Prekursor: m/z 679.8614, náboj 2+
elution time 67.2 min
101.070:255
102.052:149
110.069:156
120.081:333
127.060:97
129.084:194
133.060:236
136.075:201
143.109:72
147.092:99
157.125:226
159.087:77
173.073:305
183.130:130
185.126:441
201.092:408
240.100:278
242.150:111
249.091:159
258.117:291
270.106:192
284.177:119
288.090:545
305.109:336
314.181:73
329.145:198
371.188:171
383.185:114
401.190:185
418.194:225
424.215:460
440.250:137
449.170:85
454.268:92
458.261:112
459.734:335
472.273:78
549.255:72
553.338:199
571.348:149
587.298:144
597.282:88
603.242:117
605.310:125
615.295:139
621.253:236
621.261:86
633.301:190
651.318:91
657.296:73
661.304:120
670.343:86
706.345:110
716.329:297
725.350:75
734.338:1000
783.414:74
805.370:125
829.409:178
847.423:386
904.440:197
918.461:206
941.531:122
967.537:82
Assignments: b2 185.126 | y3 305.109 | imm(Q) 101.070 | y4 418.194 | b6-18 553.338 | b6 571.348 | b5-18 440.250 | b9 941.531 | b5 458.261
Top candidate: IAVSSILQELNGD (strong, 85%)
Mods: none
Monoisotopic mass: 1357.7089 Da
Share of listed intensity explained: 16%
Precursor neutral mass: 1357.708 Da
Specificity: one end was not made by the enzyme
Residues the ladder does not order: I1-A2, V3-S5, L7-E9, N11-D13

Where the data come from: The proteins underwent trypsin digestion.